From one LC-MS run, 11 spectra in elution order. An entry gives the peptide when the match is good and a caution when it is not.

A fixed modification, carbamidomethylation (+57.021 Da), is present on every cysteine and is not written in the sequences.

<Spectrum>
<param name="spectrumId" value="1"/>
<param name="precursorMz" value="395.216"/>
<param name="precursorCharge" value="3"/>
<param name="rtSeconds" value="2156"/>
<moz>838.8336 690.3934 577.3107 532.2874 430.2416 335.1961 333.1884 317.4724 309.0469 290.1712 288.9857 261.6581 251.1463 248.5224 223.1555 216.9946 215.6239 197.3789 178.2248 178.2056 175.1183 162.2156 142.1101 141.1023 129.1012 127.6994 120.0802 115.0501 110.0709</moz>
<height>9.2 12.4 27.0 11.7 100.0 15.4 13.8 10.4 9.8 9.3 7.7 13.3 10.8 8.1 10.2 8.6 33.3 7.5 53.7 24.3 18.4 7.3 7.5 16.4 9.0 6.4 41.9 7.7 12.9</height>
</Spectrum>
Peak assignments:
m/z 110.0709: immonium H
m/z 120.0802: immonium F
m/z 175.1183: y1
m/z 215.6239: y4++
m/z 333.1884: y3
m/z 430.2416: y4
m/z 577.3107: y5
m/z 690.3934: y6
Proposed peptide: NK(+114.04)HIFPASR [very high]
Monoisotopic mass: 1182.6258 Da
Matched intensity: 50%
Cleavages seen: 5 of 8
Neutral mass: 1182.626 Da
Stretches of unproven order: N1-H3, A7-S8

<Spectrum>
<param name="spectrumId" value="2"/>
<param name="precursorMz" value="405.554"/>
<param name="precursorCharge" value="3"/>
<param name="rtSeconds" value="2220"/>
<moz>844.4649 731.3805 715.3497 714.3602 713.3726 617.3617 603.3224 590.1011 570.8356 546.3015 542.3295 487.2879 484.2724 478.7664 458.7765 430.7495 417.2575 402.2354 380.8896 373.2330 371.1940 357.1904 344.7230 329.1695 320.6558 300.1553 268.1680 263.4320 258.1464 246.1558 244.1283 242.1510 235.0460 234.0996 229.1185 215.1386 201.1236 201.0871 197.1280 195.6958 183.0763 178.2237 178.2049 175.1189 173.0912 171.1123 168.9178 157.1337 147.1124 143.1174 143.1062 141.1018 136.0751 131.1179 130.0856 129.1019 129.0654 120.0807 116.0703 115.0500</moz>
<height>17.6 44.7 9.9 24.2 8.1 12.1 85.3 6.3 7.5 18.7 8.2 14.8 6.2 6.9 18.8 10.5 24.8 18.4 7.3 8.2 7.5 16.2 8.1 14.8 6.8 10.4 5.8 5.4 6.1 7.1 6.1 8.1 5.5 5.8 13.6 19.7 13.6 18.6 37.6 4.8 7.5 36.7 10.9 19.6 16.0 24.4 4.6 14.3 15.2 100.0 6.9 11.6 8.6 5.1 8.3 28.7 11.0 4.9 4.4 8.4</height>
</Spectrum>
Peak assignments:
m/z 143.1174: a2
m/z 171.1123: b2
m/z 173.0912: internal EA-CO
m/z 175.1189: y1
m/z 183.0763: internal EA-H2O
m/z 201.0871: internal EA
m/z 201.1236: internal VE-CO
m/z 229.1185: internal VE
m/z 242.1510: internal LQ
m/z 300.1553: b3
m/z 357.1904: y5-H2O++
m/z 371.1940: b4
m/z 417.2575: y2
m/z 484.2724: b5
m/z 546.3015: y3
m/z 603.3224: y4
m/z 713.3726: y5-H2O
m/z 714.3602: y5-NH3
m/z 731.3805: y5
m/z 844.4649: y6
Proposed peptide: AVEALQGEK(+114.04)R [very high]
Monoisotopic mass: 1213.6415 Da
Matched intensity: 52%
Cleavages seen: 8 of 9
Protein match: Mitotic checkpoint serine/threonine-protein kinase BUB1 beta (BUB1B, O60566)
Neutral mass: 1213.640 Da
Stretches of unproven order: A1-V2

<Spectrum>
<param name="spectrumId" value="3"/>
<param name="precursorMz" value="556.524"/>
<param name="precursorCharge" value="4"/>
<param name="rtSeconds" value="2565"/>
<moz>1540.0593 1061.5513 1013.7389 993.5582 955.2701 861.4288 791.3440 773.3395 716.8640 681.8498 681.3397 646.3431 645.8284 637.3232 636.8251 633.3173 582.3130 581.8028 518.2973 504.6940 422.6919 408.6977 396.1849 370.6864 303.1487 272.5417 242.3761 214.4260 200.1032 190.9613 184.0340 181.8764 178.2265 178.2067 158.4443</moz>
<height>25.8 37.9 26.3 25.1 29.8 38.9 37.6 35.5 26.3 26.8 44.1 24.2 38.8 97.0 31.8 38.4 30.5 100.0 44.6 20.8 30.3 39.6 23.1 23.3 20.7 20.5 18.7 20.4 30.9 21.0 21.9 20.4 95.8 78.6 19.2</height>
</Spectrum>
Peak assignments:
m/z 200.1032: internal AQ
m/z 396.1849: b7++
m/z 422.6919: b8-H2O++
m/z 518.2973: y4
m/z 581.8028: y10++
m/z 633.3173: y5
m/z 636.8251: y11-H2O++
m/z 637.3232: y11-NH3++
m/z 645.8284: y11++
m/z 681.3397: y12++
m/z 716.8640: y13++
m/z 773.3395: b7-H2O
m/z 791.3440: b7
m/z 861.4288: y7
m/z 1061.5513: y9
Proposed peptide: TK(+114.04)SDSGTAAQTSLDIDKNEK [high]
Monoisotopic mass: 2222.0662 Da
Matched intensity: 52%
Cleavages seen: 8 of 19
Protein match: BRCA1-A complex subunit RAP80 (UIMC1, Q96RL1)
Neutral mass: 2222.067 Da
Stretches of unproven order: T1-T7, S12-L13, D14-I15, K17-K20

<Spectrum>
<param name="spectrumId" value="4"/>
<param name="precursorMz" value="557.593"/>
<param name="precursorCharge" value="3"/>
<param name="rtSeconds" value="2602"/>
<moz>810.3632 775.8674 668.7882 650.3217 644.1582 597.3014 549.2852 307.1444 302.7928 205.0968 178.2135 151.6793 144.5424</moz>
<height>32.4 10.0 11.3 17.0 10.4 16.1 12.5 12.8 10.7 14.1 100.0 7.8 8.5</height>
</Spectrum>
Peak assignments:
m/z 205.0968: b2
m/z 307.1444: y2
m/z 549.2852: y3
m/z 650.3217: y4
m/z 668.7882: y10-NH3++
m/z 810.3632: y5
Proposed peptide: FGIQEGTQCTK(+114.04)CK [high]
Monoisotopic mass: 1669.7552 Da
Matched intensity: 38%
Cleavages seen: 5 of 12
Protein match: Collectin-12 (COLEC12, Q5KU26)
Neutral mass: 1669.757 Da
Stretches of unproven order: F1-G2, I3-Q8, C12-K13

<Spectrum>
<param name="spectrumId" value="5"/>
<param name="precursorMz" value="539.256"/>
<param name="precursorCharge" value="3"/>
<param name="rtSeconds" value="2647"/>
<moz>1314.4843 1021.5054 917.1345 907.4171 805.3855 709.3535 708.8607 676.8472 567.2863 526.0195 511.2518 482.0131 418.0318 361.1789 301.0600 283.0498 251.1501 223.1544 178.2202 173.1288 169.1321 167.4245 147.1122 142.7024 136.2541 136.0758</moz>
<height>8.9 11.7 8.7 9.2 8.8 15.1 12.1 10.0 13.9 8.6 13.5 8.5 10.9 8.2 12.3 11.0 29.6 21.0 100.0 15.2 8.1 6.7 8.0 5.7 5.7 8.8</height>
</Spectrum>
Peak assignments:
m/z 147.1122: y1
m/z 223.1544: a2
m/z 251.1501: b2
m/z 511.2518: y8++
m/z 567.2863: y5
m/z 907.4171: y7-NH3
m/z 1021.5054: y8
Proposed peptide: HLPSCPDK(+114.04)GFTDK [high]
Monoisotopic mass: 1614.7460 Da
Matched intensity: 28%
Cleavages seen: 4 of 12
Protein match: Long-chain fatty acid transport protein 4 (SLC27A4, Q6P1M0)
Neutral mass: 1614.746 Da
Stretches of unproven order: H1-L2, P3-C5, P6-K8, G9-D12

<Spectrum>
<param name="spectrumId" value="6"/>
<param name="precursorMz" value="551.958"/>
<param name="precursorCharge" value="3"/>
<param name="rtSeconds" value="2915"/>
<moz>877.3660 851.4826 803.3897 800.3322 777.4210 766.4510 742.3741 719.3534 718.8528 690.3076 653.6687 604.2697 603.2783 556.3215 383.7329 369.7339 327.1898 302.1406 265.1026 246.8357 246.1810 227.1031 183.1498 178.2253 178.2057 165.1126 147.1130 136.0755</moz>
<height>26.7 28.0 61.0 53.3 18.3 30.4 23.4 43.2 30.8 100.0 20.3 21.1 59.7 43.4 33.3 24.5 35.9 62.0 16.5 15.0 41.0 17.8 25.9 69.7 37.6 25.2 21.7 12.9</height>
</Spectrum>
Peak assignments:
m/z 302.1406: y5++
m/z 603.2783: y5
m/z 690.3076: y6
m/z 742.3741: y13++
m/z 803.3897: y7
m/z 851.4826: b8
Proposed peptide: LGPAGNK(+114.04)VISPSEDR [high]
Monoisotopic mass: 1652.8482 Da
Matched intensity: 33%
Cleavages seen: 4 of 14
Protein match: Protein kinase C alpha type (PRKCA, P17252)
Neutral mass: 1652.852 Da
Stretches of unproven order: L1-G2, P3-V8, P11-R15

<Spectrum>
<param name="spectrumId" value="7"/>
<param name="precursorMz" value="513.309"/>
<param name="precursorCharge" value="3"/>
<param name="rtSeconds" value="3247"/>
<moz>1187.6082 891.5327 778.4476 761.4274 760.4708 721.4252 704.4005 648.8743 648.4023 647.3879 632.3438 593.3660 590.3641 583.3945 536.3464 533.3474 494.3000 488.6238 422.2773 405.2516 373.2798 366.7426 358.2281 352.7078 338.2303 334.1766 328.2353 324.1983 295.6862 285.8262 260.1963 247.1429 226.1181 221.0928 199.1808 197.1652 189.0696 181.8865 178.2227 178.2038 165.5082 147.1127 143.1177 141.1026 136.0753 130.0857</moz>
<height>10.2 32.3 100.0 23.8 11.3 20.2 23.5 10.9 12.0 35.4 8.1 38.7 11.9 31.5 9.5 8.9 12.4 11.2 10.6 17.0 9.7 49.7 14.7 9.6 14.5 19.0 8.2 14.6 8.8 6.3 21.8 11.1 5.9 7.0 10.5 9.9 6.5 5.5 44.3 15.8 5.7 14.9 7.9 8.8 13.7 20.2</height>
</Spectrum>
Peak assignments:
m/z 130.0857: y1-NH3
m/z 136.0753: immonium Y
m/z 147.1127: y1
m/z 221.0928: internal GY
m/z 260.1963: y2
m/z 324.1983: b4++
m/z 334.1766: internal GYL
m/z 352.7078: y6-NH3++
m/z 373.2798: y3
m/z 405.2516: b3
m/z 536.3464: y4
m/z 593.3660: y5
m/z 647.3879: b4
m/z 648.8743: y10++
m/z 704.4005: y6-NH3
m/z 721.4252: y6
m/z 760.4708: b5
m/z 761.4274: y7-NH3
m/z 778.4476: y7
m/z 891.5327: y8
Proposed peptide: KIYK(+114.04)IGQGYLIK [very high]
Monoisotopic mass: 1536.9028 Da
Matched intensity: 56%
Cleavages seen: 10 of 11
Protein match: Large ribosomal subunit protein uL3 (RPL3, P39023)
Neutral mass: 1536.905 Da
Stretches of unproven order: K1-I2

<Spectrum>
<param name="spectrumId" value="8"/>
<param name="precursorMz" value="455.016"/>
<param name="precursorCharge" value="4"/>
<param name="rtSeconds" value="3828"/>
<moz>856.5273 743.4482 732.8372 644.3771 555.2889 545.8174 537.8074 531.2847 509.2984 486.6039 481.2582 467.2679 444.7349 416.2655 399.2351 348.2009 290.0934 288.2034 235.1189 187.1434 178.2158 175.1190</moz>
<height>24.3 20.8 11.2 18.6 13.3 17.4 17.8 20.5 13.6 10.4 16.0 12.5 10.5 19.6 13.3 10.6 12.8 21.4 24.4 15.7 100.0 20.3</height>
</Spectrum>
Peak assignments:
m/z 175.1190: y1
m/z 235.1189: internal PH
m/z 288.2034: y2
m/z 348.2009: internal PHL
m/z 399.2351: y3-NH3
m/z 416.2655: y3
m/z 481.2582: b8++
m/z 531.2847: y4
m/z 537.8074: b9++
m/z 545.8174: y9++
m/z 644.3771: y5
m/z 743.4482: y6
m/z 856.5273: y7
Proposed peptide: K(+114.04)AGKLDPHLVLDQLR [low]; alternatively KAGK(+114.04)LDPHLVLDQLR [low]
These differ only in where the modification sits.
Protein match: Myosin-9 (MYH9, P35579)
Neutral mass: 1816.035 Da

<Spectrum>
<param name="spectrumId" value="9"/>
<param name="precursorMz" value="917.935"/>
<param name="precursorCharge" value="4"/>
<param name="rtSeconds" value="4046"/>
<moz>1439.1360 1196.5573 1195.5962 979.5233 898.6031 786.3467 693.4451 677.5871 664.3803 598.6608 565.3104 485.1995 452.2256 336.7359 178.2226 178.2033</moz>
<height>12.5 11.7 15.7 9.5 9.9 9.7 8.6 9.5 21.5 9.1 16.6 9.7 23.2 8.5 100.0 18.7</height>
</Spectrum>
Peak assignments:
m/z 452.2256: y3
m/z 485.1995: b5-H2O
m/z 565.3104: y4
m/z 664.3803: y5
m/z 979.5233: y8
m/z 1195.5962: y10
Proposed peptide: NETSAPFK(+114.04)ERPTPSLNNNCTTSEDSLVLYNR [low]
Neutral mass: 3667.711 Da

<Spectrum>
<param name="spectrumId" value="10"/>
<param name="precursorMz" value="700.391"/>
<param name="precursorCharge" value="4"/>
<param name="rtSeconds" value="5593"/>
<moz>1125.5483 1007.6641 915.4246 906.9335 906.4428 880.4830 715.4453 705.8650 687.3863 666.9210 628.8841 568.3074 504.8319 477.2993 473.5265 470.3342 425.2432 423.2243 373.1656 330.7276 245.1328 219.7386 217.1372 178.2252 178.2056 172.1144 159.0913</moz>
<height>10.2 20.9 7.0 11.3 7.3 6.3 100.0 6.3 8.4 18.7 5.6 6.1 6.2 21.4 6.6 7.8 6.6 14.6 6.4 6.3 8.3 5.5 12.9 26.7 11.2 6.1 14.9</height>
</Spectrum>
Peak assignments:
m/z 159.0913: immonium W
m/z 217.1372: a2
m/z 245.1328: b2
m/z 373.1656: internal WW
m/z 423.2243: internal DPLP
m/z 470.3342: y4
m/z 477.2993: y13+++
m/z 568.3074: internal K(+114.04)DPL
m/z 666.9210: y12++
m/z 715.4453: y13++
m/z 1007.6641: y9
Proposed peptide: MIWWANK(+114.04)DPLPPLDPQAIKPILK [low]
Neutral mass: 2797.535 Da

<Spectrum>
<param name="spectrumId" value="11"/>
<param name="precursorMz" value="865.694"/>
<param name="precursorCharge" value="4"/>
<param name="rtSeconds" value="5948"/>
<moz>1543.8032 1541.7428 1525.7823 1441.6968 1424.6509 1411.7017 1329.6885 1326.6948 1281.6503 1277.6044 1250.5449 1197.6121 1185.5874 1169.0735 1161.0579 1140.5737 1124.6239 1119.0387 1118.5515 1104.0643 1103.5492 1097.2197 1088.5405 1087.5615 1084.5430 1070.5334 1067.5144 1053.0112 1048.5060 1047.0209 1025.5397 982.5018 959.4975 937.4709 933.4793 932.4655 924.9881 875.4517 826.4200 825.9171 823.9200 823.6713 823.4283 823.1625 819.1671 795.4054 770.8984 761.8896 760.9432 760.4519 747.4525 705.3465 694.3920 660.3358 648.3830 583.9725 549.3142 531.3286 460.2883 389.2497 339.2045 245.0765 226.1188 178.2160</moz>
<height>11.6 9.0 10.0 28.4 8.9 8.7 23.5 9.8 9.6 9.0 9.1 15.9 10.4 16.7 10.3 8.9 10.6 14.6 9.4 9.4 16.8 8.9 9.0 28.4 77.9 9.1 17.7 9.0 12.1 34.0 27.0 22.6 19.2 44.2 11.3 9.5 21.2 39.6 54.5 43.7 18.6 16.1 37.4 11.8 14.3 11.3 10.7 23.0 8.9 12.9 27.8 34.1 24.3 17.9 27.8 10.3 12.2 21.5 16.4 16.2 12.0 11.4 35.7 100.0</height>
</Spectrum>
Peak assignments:
m/z 339.2045: internal LPQ
m/z 389.2497: y2
m/z 460.2883: y3
m/z 531.3286: y4
m/z 694.3920: y5
m/z 761.8896: y12-H2O++
m/z 770.8984: y12++
m/z 823.1625: y29++++
m/z 823.4283: y6
m/z 875.4517: y14-H2O++
m/z 932.4655: y15-NH3++
m/z 937.4709: y7
m/z 1067.5144: y8-NH3
m/z 1084.5430: y8
m/z 1097.2197: y29+++
m/z 1197.6121: y9
m/z 1326.6948: y10
m/z 1424.6509: y11-NH3
m/z 1441.6968: y11
Proposed peptide: GLPQLGTLGAGNHYAEIQVVDEIFNEYAAK(+114.04)K [moderate]; alternatively GLPQLGTLGAGNHYAEIQVVDEIFNEYAAKK(+114.04) [very low]
These differ only in where the modification sits.
Protein match: RNA-splicing ligase RtcB homolog (RTCB, Q9Y3I0)
Neutral mass: 3458.747 Da

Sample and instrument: The sample is from Homo sapiens. Recorded for this sample: strain: HEK293T; material: cells; extract: K-ε-GG ubiquitin remnant peptide enrichment. Digestion of the proteins employed trypsin. Fragmentation by HCD; spectra measured on Orbitrap Fusion Lumos.